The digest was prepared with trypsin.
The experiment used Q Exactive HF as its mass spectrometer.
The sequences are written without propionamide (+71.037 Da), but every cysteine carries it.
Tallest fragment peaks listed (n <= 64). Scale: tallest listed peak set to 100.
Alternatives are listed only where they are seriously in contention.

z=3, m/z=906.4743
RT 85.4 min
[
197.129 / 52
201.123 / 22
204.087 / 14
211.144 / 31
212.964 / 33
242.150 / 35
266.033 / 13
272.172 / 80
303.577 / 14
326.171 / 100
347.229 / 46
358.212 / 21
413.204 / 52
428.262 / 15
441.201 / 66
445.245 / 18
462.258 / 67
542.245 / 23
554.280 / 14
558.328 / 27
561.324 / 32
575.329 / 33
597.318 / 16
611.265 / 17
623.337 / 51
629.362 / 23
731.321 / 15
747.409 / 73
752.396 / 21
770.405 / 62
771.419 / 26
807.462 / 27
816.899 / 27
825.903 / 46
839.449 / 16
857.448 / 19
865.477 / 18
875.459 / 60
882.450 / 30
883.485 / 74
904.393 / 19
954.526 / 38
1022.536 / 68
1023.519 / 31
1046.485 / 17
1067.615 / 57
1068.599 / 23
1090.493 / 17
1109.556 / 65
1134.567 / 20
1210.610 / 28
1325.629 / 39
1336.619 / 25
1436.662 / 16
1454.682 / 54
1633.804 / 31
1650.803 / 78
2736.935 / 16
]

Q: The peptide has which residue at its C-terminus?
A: It is lysine (K).

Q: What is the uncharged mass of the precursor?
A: The value is 2716.401 Da, the product of (m/z − 1.00728) and 3.

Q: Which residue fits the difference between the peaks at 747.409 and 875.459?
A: Peak-to-peak difference 128.050; matches glutamine (Q), residue mass 128.059.

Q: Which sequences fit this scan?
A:
1) LAPLDSPIFLPVEDTSFQWVDSLK (confidence 0.99)

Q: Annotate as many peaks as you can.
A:
internal-PLD: 326.171
y14: 1650.803
y6: 747.409
y8: 1022.536
y4: 462.258
internal-PVED: 441.201
y9: 1109.556
y7: 875.459
b10: 1067.615
y12: 1454.682
internal-PV: 197.129
internal-PLDS: 413.204
internal-PLDSPI: 623.337
y14++: 825.903
y3: 347.229
y11: 1325.629
b9: 954.526
y5: 561.324
y14-NH3: 1633.804
internal-PL: 211.144
y15++: 882.450
y10: 1210.610
b8: 807.462
y14-H2O++: 816.899
internal-PVEDT: 542.245
internal-SL: 201.123
internal-PIF: 358.212
y7-H2O: 857.448
internal-SPIF: 445.245
y12-H2O: 1436.662
b6: 597.318